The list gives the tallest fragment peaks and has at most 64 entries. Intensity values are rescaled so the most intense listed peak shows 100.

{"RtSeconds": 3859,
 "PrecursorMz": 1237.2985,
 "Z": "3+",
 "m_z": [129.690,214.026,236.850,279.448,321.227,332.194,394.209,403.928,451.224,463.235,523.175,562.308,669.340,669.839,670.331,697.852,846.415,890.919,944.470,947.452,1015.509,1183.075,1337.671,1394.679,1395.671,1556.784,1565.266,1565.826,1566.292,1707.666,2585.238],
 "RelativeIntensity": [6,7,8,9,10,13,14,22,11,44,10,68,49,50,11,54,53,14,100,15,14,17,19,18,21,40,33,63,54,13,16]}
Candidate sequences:
- FFVSVPGNVLATLNGSVLDSPAEGPGPAAPASEVEGQK as its M+1 isotope (prob. 0.55)
Observed mass: 3708.874 Da (M+1 peak)
Fragment ions:
* 944.470 = y9
* 562.308 = b5-H2O
* 697.852 = y15^2
* 846.415 = y18^2
* 669.839 = y14^2 M+1
* 669.340 = y14^2
* 463.235 = b4-H2O
* 1556.784 = y33-NH3^2
* 1395.671 = y15 M+1
* 1337.671 = y14
* 1394.679 = y15
* 947.452 = y20^2
* 1015.509 = y10
* 394.209 = b3
* 332.194 = y3

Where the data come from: The analysed material came from Homo sapiens. Protease for the digest: trypsin. Fragmented by HCD.